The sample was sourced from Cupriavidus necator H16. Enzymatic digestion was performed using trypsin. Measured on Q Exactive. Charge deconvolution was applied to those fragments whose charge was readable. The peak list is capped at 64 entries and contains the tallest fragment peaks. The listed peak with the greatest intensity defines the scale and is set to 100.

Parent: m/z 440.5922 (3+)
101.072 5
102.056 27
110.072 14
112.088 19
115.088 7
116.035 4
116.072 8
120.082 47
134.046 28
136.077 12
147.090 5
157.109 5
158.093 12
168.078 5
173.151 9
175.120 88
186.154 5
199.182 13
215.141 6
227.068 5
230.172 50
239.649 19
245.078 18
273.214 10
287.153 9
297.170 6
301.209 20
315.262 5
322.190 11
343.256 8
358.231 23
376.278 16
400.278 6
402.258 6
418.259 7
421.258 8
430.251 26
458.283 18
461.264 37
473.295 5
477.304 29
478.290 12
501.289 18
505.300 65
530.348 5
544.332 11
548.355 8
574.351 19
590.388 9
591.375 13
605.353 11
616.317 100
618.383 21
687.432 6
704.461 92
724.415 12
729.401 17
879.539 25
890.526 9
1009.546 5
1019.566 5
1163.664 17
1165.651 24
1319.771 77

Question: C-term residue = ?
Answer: The residue is arginine (R).

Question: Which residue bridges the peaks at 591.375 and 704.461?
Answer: Measured gap 113.086 versus residue mass 113.084: a match to leucine or isoleucine (L/I).

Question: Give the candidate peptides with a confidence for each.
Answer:
1. (+229.16)-AEADLIFRR | 0.99

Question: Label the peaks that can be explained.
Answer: 616.32 b4+, 704.46 y5+, 175.12 y1+, 1319.77 prec+, 230.17 intact tag, 120.08 imm F, 461.26 y3-NH3+, 102.06 imm E, 430.25 b2+, 301.21 b1+, 239.65 y3++, 574.35 y4-NH3+, 112.09 imm R-NH3, 501.29 b3+, 729.40 b5+, 591.38 y4+, 478.29 y3+, 158.09 y1-NH3+, 273.21 a1+, 890.53 y7+, 402.26 a2+, 687.43 y5-NH3+, 1019.57 y8+, 473.30 a3+, 157.11 y1-H2O+, 530.35 internal LIFR

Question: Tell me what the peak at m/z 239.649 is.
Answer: The peak at m/z 239.649 is y3++: the last 3 residues (FRR), charge 2+.